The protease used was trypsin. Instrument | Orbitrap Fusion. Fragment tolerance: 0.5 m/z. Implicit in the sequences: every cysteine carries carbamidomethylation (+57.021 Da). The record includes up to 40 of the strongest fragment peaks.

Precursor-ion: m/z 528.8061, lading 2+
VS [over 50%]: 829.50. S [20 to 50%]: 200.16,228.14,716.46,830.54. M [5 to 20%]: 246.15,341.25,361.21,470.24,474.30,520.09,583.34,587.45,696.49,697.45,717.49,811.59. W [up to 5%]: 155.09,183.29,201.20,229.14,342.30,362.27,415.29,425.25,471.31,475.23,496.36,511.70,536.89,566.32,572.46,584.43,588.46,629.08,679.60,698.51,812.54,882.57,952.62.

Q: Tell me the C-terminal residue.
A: R = arginine.

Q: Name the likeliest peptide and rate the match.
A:
1. NIIEILDAR (0.99)

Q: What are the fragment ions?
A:
| m/z | ion |
|---|---|
| 246.15 | y2 |
| 361.21 | y3 |
| 474.30 | y4 |
| 587.45 | y5 |
| 716.46 | y6 |
| 829.50 | y7 |
| 415.29 | y7++ |
| 228.14 | b2 |
| 341.25 | b3 |
| 470.24 | b4 |
| 583.34 | b5 |
| 696.49 | b6 |
| 882.57 | b8 |
| 566.32 | b5-NH3 |
| 200.16 | a2 |
| 520.09 | precursor-H2O++ |
| 362.27 | y3 isotope |
| 471.31 | b4 isotope |
| 475.23 | y4 isotope |
| 584.43 | b5 isotope |
| 588.46 | y5 isotope |
| 697.45 | b6 isotope |
| 717.49 | y6 isotope |
| 830.54 | y7 isotope |

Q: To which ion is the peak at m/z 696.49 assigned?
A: The peak at m/z 696.49 is assigned to b6, which represents the first 6 residues (NIIEIL), charge 1+.

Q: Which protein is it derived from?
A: inorganic diphosphatase (B2M23_08255, A0AAC9W335), residues 142 to 150 (shared; other genes: 1).